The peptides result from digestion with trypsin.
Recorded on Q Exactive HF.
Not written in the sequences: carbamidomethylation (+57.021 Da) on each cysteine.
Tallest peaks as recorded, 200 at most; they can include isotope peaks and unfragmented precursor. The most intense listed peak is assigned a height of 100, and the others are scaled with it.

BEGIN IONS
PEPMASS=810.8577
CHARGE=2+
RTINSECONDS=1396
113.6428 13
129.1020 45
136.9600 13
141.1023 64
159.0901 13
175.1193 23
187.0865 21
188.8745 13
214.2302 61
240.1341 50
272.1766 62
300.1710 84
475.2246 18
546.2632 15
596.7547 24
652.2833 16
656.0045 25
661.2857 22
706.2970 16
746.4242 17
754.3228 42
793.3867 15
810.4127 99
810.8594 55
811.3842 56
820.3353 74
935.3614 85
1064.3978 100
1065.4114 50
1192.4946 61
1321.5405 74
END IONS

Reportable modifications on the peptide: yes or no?
Nope.

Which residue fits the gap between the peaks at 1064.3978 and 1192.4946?
The gap is 128.0968, which matches lysine (K), residue mass 128.0950.

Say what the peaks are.
159.0901 immonium W; 175.1193 y1; 272.1766 a2; 300.1710 b2; 475.2246 y5; 546.2632 y6; 596.7547 y11++; 661.2857 y12++; 706.2970 y7; 754.3228 y13++; 810.8594 precursor++; 820.3353 y8; 935.3614 y9; 1064.3978 y10; 1192.4946 y11; 1321.5405 y12

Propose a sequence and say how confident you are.
LWEKEDNCAGGGER (confidence 99%)

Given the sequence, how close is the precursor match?
Error in ppm: +0.6 (calculated m/z 810.8572).

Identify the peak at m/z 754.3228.
At m/z 754.3228: y13++, corresponding to the last 13 residues (WEKEDNCAGGGER), charge 2+.

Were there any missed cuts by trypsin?
The enzyme failed to cut after K4, giving a count of 1.

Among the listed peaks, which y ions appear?
y1, y5, y6, y7, y8, y9, y10, y11, y12 and y13.